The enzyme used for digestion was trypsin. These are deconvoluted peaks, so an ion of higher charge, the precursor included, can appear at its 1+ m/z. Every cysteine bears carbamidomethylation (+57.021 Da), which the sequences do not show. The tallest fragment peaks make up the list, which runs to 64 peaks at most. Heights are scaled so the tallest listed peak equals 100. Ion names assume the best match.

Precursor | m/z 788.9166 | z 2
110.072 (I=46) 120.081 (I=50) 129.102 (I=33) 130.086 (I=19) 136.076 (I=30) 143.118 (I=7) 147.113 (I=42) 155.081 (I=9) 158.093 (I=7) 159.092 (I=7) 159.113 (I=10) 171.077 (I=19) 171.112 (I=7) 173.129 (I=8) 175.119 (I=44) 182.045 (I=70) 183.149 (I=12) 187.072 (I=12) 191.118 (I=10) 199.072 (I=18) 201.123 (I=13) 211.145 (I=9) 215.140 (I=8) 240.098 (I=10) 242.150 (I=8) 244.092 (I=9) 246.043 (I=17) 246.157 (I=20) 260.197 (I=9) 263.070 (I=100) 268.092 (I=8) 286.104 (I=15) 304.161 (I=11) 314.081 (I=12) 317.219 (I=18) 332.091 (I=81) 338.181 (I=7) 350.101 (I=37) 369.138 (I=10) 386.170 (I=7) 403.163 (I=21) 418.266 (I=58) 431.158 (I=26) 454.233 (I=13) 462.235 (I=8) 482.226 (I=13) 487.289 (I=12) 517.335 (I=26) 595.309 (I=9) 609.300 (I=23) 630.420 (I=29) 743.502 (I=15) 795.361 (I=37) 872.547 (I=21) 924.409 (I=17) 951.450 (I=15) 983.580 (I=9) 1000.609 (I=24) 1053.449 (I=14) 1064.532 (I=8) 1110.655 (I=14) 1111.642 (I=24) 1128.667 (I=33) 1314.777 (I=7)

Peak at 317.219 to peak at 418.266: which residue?
The match is threonine (T): gap 101.047, residue mass 101.048.

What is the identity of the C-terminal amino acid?
Lysine, i.e. K.

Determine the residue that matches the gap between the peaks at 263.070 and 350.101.
Peak-to-peak difference 87.031; matches serine (S), residue mass 87.032.

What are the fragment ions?
y1 +K at 147.11; y2 +I at 260.20; y3 +G at 317.22; y4 +T at 418.27; y5 +V at 517.34; y6 +L at 630.42; y7 +I at 743.50; y8 +E at 872.55; y9 +Q at 1000.61; y10 +Q at 1128.67; b2 +DM[Oxidation] at 263.07; b3 +S at 350.10; y1-H2O at 129.10; y1-NH3 at 130.09; y9-NH3 at 983.58; y10-H2O at 1110.66; y10-NH3 at 1111.64; b2-CH4SO at 199.07; b3-CH4SO at 286.10; b3-H2O at 332.09; b4-H2O at 431.16; int(GI-CO) at 143.12; int(GI) at 171.11; int(VT-CO) at 173.13; int(VT) at 201.12; int(QQE) at 386.17

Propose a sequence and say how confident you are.
DM[Oxidation]SVQQEILVTGIK (99%)

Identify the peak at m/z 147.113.
For m/z 147.113, the assignment is y1: the last residue (K), charge 1+.

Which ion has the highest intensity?
m/z 263.070 represents b2, namely the first 2 residues (DM), charge 1+.